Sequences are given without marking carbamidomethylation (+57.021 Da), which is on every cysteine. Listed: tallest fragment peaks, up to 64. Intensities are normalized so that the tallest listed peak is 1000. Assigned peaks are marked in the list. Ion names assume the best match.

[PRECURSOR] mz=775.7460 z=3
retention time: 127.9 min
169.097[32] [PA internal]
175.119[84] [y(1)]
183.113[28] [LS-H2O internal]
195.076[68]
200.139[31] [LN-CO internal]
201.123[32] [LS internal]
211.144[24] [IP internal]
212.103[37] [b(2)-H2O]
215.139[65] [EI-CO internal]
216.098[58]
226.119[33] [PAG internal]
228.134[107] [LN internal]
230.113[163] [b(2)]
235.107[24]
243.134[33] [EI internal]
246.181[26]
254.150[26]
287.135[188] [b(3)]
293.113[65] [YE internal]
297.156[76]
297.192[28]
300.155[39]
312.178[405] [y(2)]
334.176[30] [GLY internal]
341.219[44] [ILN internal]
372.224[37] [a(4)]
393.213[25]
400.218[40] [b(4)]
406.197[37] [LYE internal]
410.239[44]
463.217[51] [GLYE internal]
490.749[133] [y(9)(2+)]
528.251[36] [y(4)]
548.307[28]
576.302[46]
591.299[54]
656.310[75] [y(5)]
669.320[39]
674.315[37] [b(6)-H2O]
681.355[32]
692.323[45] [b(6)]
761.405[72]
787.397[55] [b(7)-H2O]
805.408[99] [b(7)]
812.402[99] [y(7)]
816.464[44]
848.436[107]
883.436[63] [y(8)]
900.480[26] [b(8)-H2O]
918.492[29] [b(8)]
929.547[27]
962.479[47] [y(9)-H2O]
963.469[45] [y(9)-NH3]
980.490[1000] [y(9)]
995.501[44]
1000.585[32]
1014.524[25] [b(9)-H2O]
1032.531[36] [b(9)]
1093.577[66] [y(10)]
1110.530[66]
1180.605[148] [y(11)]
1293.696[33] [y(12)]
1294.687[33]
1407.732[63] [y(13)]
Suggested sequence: TQGLYEILNLSIPAGVQTDHR 99%
Precursor mass error: +1.6 ppm | Share of listed intensity explained: 78% | Bond coverage: 16 of 20 | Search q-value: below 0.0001 | Protein's organism: Dicentrarchus labrax | Precursor neutral mass: 2324.216 Da

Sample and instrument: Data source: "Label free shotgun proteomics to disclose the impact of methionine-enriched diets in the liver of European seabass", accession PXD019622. Species of origin: Dicentrarchus labrax. Sample details: material: liver; time: 85 days of feeding. Protein cleavage by trypsin. Acquisition instrument: Q Exactive.